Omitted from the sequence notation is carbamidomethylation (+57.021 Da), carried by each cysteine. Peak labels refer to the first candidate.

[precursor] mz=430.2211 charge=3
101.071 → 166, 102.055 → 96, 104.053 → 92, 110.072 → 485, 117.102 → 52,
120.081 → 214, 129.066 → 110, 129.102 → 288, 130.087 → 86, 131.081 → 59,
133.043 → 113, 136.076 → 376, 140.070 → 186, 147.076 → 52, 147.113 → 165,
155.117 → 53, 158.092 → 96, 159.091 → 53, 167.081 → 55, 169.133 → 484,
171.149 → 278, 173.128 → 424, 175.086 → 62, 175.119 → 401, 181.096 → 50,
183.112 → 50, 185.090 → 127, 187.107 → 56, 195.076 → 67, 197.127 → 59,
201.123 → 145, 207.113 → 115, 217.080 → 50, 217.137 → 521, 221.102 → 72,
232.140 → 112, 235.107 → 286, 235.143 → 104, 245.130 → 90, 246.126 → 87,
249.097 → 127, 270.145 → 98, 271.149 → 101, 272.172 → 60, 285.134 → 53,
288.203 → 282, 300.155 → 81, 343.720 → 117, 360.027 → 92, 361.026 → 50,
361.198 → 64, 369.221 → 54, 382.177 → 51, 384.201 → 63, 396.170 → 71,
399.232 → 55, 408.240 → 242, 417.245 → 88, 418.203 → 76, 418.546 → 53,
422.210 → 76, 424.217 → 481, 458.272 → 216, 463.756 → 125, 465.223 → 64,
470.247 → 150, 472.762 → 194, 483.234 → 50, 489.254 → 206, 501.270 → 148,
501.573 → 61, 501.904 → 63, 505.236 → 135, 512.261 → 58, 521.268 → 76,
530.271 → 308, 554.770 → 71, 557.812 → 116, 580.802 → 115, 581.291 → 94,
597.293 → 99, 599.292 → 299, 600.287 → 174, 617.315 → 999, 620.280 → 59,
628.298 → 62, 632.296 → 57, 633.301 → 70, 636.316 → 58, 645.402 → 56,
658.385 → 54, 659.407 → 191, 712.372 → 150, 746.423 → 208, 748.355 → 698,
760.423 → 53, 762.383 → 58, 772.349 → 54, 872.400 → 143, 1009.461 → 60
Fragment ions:
175.119 → y1+
288.203 → y2+
417.245 → y3+
343.720 → y5++
408.240 → y6++
472.762 → y7++
530.271 → y8++
580.802 → y9++
158.092 → y1-NH3+
399.232 → y3-H2O+
463.756 → y7-H2O++
521.268 → y8-H2O++
101.071 → a1+
424.217 → p-H2O+++
102.055 → imm E
Putative peptide: QTDEERLELR
Match probability: 0.99
Alternative assignments: nothing close
Elemental formula: C52H89N17O21
Theoretical neutral mass: 1287.6419 Da
Share of listed intensity explained: 19%
Bonds covered: 8 of 9
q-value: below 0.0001
From protein: Phosphatase and actin regulator 1 (Phactr1, Q2M3X8)
Residues: 446-455
Species: Mus musculus
Precursor neutral mass: 1287.641 Da
Order taken from the database: R6-L7
Likely co-fragmented peptide: VVQHFVHCIETHGR (4+, m/z 430.47): y2+ 232.140, y4+ 470.247, y5+ 599.292, y6+ 712.372, y7+ 872.400, y8+ 1009.461

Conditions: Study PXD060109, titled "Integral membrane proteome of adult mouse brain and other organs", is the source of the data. The origin of the sample is Mus musculus. Conditions of this sample: genotype: wild type; material: forebrain; extract: integral membrane fraction (carbonate-extracted); time: adult. The peptides result from digestion with trypsin.